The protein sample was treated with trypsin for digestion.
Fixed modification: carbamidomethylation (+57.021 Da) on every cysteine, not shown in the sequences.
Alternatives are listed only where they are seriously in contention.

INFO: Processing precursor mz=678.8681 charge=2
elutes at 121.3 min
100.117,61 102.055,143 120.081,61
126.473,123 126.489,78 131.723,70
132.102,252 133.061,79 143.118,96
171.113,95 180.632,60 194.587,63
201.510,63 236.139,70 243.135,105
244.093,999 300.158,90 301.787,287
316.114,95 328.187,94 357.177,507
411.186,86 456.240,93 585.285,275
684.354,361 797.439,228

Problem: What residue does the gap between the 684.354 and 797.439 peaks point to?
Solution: Between the peaks lies a gap of 113.085, matching leucine or isoleucine (L/I), for which the residue mass is 113.084.

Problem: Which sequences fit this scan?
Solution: {"DQLVEVLEEGLL": "firm"}

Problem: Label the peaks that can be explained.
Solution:
  102.055 immonium E
  132.102 y1
  143.118 internal GL-28
  171.113 internal GL
  243.135 internal LE
  244.093 b2
  316.114 internal EEG
  328.187 internal VEV
  357.177 b3
  456.240 b4
  585.285 b5
  684.354 b6
  797.439 b7

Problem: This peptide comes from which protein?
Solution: HAD-like protein (SMACR_06527, A0A8S8ZGS7), residues 275 to 286.

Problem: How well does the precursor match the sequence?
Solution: Calculation gives m/z 678.8665, hence an error of +2.4 ppm.

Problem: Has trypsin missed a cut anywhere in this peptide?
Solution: It has none.